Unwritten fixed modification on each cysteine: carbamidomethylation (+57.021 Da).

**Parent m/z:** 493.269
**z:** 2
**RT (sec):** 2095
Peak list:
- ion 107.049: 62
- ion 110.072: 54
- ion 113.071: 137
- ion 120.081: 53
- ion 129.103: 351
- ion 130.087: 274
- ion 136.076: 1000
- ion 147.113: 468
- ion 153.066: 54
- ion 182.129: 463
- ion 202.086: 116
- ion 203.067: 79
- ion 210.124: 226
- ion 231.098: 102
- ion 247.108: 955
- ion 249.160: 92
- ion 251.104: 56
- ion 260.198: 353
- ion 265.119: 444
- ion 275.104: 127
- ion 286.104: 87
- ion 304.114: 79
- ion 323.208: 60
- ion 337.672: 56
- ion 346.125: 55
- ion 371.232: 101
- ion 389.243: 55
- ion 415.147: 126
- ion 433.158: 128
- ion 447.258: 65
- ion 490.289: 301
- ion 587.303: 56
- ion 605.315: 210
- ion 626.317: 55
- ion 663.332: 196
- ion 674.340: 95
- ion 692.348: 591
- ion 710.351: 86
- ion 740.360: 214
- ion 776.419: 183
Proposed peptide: unassigned
Neutral mass: 984.523 Da

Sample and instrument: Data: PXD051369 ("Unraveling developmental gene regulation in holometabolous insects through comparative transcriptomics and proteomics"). This one is from Bombyx mori. Experimental condition: material: whole animal; time: pupa, day 3 post-pupation; stage: pupa. The proteins had been digested by trypsin. Mass spectrometer Orbitrap Exploris 480, fragmentation HCD.